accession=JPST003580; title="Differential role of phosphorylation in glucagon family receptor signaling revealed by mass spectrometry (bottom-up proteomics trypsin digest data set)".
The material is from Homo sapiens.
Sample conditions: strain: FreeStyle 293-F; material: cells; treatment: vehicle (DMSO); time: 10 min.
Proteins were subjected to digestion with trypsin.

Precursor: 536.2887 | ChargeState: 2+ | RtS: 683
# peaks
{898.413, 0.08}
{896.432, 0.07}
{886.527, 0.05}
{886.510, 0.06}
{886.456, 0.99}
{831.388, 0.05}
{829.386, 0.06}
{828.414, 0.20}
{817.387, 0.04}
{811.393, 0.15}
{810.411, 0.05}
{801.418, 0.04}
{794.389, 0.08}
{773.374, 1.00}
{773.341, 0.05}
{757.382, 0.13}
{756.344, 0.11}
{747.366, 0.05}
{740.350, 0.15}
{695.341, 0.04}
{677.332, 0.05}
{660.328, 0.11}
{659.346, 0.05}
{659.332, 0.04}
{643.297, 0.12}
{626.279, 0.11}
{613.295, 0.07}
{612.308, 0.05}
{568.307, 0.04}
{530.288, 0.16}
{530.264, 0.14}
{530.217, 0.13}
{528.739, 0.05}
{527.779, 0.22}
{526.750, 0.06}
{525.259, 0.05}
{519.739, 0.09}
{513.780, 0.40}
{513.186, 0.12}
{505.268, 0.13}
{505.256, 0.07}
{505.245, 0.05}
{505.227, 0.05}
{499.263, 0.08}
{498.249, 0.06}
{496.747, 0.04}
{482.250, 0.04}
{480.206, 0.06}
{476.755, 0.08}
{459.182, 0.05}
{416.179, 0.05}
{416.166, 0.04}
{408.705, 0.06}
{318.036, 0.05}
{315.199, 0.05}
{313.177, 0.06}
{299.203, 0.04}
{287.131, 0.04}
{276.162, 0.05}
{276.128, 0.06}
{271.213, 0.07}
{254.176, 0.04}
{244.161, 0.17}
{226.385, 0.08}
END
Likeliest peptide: [Carbamidomethyl]-KLNESQAPK, probability 0.75; alternatively K[Carbamidomethyl]LNESQAPK, probability 0.15
The doubt is over which residue is modified.
Observed mass: 1070.563 Da
Peak labels for the first candidate:
mz,ion
244.161,y2
271.213,a2
287.131,SQA internal
299.203,b2
315.199,y3
459.182,NESQ internal
525.259,b4-NH3
527.779,precursor-NH3^2
530.288,y5
659.332,y6
740.350,b6-NH3
756.344,y7-NH3
757.382,b6
773.374,y7
810.411,b7-H2O
811.393,b7-NH3
828.414,b7
886.456,y8